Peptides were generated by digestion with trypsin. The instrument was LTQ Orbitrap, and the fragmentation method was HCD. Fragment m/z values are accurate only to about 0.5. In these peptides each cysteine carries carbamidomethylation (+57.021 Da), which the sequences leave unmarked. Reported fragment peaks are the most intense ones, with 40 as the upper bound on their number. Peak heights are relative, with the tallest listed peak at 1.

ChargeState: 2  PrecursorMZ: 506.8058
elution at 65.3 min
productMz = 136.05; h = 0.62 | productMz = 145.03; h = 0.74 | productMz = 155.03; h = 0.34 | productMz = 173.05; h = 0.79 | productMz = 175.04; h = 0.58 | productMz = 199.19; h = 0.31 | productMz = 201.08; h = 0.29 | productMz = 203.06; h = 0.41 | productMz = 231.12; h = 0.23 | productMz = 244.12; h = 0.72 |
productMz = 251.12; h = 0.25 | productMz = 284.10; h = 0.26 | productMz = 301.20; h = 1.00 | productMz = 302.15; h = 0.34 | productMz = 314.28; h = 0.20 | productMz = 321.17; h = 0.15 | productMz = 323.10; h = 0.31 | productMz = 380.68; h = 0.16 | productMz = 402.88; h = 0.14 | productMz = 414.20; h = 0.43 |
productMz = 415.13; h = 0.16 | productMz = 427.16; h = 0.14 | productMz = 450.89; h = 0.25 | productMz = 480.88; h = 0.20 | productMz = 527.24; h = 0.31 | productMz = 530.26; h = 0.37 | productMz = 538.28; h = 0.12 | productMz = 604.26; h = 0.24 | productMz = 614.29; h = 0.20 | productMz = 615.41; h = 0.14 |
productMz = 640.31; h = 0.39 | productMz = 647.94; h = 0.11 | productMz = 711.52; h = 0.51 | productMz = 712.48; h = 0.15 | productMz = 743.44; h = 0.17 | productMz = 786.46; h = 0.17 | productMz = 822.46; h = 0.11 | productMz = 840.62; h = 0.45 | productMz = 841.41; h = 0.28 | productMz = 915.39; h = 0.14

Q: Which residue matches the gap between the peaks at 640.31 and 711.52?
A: Delta = 71.21; match: alanine (A) (residue mass 71.04).

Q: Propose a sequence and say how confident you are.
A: ATEALLLGPK
Match confidence: 0.99

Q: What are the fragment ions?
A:
244.12	y2
301.20	y3
414.20	y4
527.24	y5
640.31	y6
321.17	y6 2+
711.52	y7
840.62	y8
173.05	b2
822.46	y8-H2O
155.03	b2-H2O
145.03	a2
284.10	b3-H2O or y3-NH3
415.13	y4 13C